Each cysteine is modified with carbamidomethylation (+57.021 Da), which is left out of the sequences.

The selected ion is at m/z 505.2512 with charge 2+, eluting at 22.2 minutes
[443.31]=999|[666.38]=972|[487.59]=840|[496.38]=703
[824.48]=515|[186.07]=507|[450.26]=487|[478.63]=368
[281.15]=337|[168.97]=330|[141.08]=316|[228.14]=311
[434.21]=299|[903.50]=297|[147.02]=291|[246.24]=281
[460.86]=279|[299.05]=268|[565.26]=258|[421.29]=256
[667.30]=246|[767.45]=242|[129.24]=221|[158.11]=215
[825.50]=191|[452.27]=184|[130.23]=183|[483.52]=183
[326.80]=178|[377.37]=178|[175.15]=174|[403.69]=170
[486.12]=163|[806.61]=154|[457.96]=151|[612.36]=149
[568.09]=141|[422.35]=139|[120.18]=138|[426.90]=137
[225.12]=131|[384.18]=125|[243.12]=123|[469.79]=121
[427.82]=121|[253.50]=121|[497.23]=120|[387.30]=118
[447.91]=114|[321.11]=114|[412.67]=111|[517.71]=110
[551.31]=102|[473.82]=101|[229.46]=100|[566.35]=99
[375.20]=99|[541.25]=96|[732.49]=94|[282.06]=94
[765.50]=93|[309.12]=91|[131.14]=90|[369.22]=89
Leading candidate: ANGTTDGFVK - confident, 99%
Calculated monoisotopic mass: 1008.4876 Da; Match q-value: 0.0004
Ion assignments: 147.02 y1, 246.24 y2, 450.26 y4, 565.26 y5, 666.38 y6, 767.45 y7, 384.18 y7²⁺, 824.48 y8, 469.79 y9²⁺, 186.07 b2, 243.12 b3, 228.14 y2-H2O, 168.97 b2-NH3, 225.12 b3-H2O, 158.11 a2, 496.38 p-H2O²⁺, 120.18 imm F, 566.35 y5 13C, 667.30 y6 13C, 825.50 y8 13C

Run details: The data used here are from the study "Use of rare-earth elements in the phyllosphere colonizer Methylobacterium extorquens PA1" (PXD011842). The sample material stems from Methylorubrum extorquens PA1. Sample conditions: strain: PA1; material: bacterial cells; setting: in planta (Arabidopsis thaliana phyllosphere). The protease here was trypsin. Spectra were acquired by HCD fragmentation; the instrument was Orbitrap Fusion. Fragment masses are of low resolution, good to about 0.5 m/z.